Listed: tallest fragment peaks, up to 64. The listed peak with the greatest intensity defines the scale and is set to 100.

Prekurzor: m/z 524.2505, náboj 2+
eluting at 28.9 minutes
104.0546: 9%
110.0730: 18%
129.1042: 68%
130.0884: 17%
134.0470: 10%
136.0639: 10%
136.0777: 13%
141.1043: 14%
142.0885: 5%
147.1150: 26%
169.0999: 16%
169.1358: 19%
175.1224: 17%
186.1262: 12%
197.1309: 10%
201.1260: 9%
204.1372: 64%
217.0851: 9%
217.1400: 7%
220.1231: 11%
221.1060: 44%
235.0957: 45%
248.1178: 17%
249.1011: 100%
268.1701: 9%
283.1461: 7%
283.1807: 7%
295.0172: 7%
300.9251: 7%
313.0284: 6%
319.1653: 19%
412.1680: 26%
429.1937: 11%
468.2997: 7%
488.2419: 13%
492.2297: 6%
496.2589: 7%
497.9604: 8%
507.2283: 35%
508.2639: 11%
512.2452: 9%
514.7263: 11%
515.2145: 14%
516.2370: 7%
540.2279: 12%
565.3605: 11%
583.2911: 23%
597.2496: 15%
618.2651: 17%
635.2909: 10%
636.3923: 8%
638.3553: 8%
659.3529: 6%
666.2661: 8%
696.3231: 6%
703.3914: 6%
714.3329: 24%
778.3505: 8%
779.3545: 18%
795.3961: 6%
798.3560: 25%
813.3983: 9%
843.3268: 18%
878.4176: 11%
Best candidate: TTHTAAMVTD (confident, 99%)
Mods: none; Calculated mass: 1046.4703 Da; Mass error: +15.4 ppm; Backbone bonds with an ion: 5 of 9; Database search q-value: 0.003; Source protein: BMP family protein (RAK27_06530, A0AAW9JUP6); Taxon: Carnobacterium maltaromaticum; Precursor neutral mass: 1046.486 Da; Peptide ends: one end was not made by the enzyme; Residues the ladder does not order: T1-A5
Assignments: {"134.0470": "y1", "235.0957": "y2", "512.2452": "b5", "583.2911": "b6", "714.3329": "b7", "813.3983": "b8", "217.0851": "y2-H2O", "283.1461": "b6-H2O 2+", "696.3231": "b7-H2O", "795.3961": "b8-H2O", "104.0546": "imm. M", "110.0730": "imm. H"}

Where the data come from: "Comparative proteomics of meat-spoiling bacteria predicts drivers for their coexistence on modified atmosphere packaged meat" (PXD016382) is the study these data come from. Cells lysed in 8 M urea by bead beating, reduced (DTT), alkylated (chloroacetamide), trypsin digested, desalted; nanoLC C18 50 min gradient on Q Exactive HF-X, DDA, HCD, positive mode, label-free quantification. Conditions of this sample: material: bacterial cells; medium: meat simulation medium; time: exponential growth phase. Proteolysis: trypsin. Peptides were fragmented with HCD and the spectra were recorded on Q Exactive HF-X.